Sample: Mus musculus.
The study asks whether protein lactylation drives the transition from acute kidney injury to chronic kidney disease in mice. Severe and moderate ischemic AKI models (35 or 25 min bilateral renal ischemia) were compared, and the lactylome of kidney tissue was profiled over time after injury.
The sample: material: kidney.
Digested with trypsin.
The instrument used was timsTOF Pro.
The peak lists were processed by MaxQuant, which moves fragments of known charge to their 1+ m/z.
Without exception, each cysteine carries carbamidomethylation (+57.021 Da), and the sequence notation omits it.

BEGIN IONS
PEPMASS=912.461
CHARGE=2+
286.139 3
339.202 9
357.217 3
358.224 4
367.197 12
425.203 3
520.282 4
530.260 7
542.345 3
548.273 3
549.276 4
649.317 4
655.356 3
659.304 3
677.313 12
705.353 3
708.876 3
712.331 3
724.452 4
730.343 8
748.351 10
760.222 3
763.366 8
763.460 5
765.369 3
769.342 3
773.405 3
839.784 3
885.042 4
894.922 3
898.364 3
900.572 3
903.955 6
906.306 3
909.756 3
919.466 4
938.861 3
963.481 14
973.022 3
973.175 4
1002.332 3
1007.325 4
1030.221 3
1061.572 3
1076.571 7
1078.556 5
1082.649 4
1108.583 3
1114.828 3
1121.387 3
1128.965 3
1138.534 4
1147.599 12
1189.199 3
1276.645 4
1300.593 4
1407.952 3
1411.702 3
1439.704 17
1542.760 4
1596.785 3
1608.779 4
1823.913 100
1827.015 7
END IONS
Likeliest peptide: EVGVYEALK(+72.02)DDSWLK (0.90)
Chemical formula: C83H126N18O28; Monoisotopic mass: 1822.8989 Da; Intensity explained: 59%; Bonds covered: 7 of 14; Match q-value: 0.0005; From protein: Malate dehydrogenase, cytoplasmic (Mdh1, P14152); Location: 206-220; Organism: Mus musculus; Order taken from the database: E1-G3, D10-K15
Ion assignments: [(286.139, "b3"), (367.197, "b4-18"), (530.260, "b5-18"), (548.273, "b5"), (649.317, "a6"), (659.304, "b6-18"), (677.313, "b6"), (730.343, "b7-18"), (748.351, "b7"), (763.366, "y6"), (903.955, "precursor-17^2"), (963.481, "y7"), (1061.572, "b9"), (1076.571, "y8"), (1147.599, "y9"), (1276.645, "y10"), (1439.704, "y11"), (1823.913, "precursor")]